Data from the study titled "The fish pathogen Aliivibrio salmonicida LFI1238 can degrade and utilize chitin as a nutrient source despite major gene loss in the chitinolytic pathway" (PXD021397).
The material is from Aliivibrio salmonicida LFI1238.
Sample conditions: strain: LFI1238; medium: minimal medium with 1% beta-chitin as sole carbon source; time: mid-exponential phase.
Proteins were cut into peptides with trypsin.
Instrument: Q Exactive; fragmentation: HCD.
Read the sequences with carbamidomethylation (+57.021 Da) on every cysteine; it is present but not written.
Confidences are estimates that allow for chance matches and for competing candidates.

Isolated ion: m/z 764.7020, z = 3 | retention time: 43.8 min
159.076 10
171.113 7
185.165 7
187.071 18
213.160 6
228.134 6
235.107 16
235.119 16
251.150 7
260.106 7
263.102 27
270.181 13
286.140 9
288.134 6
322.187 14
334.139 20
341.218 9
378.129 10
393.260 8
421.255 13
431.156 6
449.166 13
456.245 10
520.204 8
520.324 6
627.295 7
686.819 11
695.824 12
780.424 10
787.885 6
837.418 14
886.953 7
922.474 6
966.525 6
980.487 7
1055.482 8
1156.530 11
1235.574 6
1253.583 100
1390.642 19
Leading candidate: ADFDAVVAIHPTGSEEFVTMR, probability 99%
Mods: none | Theoretical neutral mass: 2291.0892 Da | Precursor error: -2.2 ppm | Share of listed intensity explained: 84% | Bonds covered: 10 of 20 | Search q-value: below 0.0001 | Order taken from the database: A1-D2, A8-I9, G13-R21
Ion assignments: 1055.482 y9, 1156.530 y10, 1253.583 y11, 627.295 y11 2+, 1390.642 y12, 695.824 y12 2+, 787.885 y14 2+, 837.418 y15 2+, 886.953 y16 2+, 922.474 y17 2+, 187.071 b2, 334.139 b3, 449.166 b4, 520.204 b5, 1235.574 y11-H2O, 686.819 y12-H2O 2+, 431.156 b4-H2O, 159.076 a2, 171.113 int. AV, 235.107 int. DF-CO, 235.119 int. HP, 251.150 int. IH, 263.102 int. DF, 270.181 int. AVV, 286.140 int. DAV, 322.187 int. AIH, 341.218 int. AVVA, 378.129 int. DFD, 421.255 int. VAIH